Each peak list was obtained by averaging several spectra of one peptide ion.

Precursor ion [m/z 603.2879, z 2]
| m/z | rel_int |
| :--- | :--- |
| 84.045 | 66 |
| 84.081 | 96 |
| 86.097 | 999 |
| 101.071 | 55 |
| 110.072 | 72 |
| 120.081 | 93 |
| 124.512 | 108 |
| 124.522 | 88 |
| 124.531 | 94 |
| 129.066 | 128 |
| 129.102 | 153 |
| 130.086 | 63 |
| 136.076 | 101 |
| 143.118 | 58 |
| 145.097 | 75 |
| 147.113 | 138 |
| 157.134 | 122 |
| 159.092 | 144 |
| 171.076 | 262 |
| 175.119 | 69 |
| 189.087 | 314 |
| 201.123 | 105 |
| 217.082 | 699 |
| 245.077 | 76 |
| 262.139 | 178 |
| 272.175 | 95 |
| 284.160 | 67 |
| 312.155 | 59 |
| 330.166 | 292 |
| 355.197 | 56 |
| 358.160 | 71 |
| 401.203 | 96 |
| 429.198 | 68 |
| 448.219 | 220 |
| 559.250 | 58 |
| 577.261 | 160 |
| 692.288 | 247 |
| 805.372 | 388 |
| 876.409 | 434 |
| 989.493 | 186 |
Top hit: TDLALDEWDK
ID confidence: confident, 99%
PTMs: none
Calculated monoisotopic mass: 1204.5612 Da
Bonds covered: 8 of 9
Source protein: Uncharacterized protein YeaO (yeaO, P76243)
Location: 33-42
Labelled peaks:
m/z 84.045: E-H2O immonium
m/z 84.081: K-NH3 immonium
m/z 86.097: L/I immonium
m/z 129.102: y1-H2O
m/z 130.086: y1-NH3
m/z 147.113: y1
m/z 159.092: W immonium
m/z 189.087: a2
m/z 217.082: b2
m/z 245.077: int DE
m/z 262.139: y2
m/z 312.155: b3-H2O
m/z 330.166: b3
m/z 358.160: int LDE
m/z 401.203: b4
m/z 429.198: int ALDE
m/z 448.219: y3
m/z 559.250: y4-H2O
m/z 577.261: y4
m/z 692.288: y5
m/z 805.372: y6
m/z 876.409: y7
m/z 989.493: y8

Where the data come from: Taxon: Escherichia coli. Fragmentation type: HCD.